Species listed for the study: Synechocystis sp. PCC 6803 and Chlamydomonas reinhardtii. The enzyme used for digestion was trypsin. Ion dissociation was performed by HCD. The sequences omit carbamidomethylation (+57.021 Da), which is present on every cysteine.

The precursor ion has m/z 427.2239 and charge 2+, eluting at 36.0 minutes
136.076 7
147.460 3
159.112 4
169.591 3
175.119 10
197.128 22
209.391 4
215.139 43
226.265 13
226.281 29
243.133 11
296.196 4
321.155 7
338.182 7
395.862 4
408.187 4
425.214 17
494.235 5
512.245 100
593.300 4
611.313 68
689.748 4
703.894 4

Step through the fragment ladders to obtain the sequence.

Precursor m/z 427.2239, charge 2+, neutral mass 852.433 Da.

y ladder from the C-terminus, baseline water + proton = 19.018:
y1 175.119: +156.101 = R
y2 338.182: +163.063 = Y
y3 425.214: +87.032 = S
y4 512.245: +87.031 = S
y5 611.313: +99.068 = V
From the final y ion to the full peptide (MH+): 242.13 = a gap (could be E + L/I, or K + N, in either order)

The steps fix {242.13}VSSYR, where a mass stands for residues that they leave open.

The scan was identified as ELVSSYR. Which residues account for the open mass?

242.13: EL, 242.127 by calculation
Calculated mass 852.434 Da; observed 852.433 Da.

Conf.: 99%
Peak labels:
175.12  y1
338.18  y2
425.21  y3
512.25  y4
611.31  y5
243.13  b2
321.16  y2-NH3
408.19  y3-NH3
494.24  y4-H2O
593.30  y5-H2O
215.14  a2
136.08  imm(Y)